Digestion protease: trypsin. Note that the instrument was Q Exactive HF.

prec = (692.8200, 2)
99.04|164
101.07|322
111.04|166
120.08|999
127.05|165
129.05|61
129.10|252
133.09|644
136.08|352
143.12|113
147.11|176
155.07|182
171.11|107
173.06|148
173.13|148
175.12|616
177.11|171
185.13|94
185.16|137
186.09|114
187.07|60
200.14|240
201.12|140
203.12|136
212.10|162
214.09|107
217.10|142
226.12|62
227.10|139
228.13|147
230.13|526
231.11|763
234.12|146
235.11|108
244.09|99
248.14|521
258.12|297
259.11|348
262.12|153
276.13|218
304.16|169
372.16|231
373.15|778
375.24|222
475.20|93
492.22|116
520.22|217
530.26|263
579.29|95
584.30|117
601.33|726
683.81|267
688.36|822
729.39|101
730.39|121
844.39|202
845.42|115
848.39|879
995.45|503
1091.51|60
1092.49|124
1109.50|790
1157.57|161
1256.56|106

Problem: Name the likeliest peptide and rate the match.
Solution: QFNFC(+57.02)SPETVR
Confidence: near certain

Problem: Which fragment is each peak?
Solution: 101.07: a1, 120.08: F immonium, 173.13: internal TV-CO, 175.12: y1, 201.12: internal TV, 227.10: internal PE, 234.12: internal FN-CO, 248.14: a2, 258.12: b2-H2O, 259.11: b2-NH3, 262.12: internal FN, 276.13: b2, 372.16: b3-H2O, 373.15: b3-NH3, 375.24: y3, 520.22: b4-NH3, 584.30: y5-NH3, 601.33: y5, 683.81: prec-H2O++, 688.36: y6, 848.39: y7, 995.45: y8, 1091.51: y9-H2O, 1109.50: y9, 1256.56: y10

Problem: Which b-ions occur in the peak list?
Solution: b2.

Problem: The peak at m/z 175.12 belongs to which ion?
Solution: The ion y1 accounts for m/z 175.12: the last residue (R), charge 1+.